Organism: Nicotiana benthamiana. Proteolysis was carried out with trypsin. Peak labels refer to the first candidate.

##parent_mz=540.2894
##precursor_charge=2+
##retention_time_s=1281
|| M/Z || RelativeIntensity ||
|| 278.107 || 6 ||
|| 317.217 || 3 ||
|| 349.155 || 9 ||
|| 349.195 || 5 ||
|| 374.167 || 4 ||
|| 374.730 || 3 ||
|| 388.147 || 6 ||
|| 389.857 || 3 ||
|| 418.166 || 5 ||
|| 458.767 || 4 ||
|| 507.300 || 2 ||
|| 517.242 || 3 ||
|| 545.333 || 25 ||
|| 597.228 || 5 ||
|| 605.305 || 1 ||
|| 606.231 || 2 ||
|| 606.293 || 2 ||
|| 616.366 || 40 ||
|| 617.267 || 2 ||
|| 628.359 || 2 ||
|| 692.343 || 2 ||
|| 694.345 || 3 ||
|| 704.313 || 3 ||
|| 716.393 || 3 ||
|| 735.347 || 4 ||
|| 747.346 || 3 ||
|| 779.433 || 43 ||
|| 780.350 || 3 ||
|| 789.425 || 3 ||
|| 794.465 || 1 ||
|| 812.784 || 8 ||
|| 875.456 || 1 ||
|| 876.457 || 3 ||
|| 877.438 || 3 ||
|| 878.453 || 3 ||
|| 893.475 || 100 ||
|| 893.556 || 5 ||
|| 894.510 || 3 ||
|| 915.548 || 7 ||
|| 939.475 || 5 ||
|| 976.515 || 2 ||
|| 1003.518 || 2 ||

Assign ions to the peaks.
317.22 y3; 545.33 y5; 616.37 y6; 779.43 y7; 893.48 y8; 875.46 y8-H2O; 876.46 y8-NH3; 517.24 b5-H2O

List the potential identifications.
SVNYALDGLK - high, 99%

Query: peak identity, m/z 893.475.
Peak at m/z 893.475, assigned y8: the last 8 residues (NYALDGLK), charge 1+.

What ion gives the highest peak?
The ion at m/z 893.475 is y8, corresponding to the last 8 residues (NYALDGLK), charge 1+.

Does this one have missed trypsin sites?
No missed sites.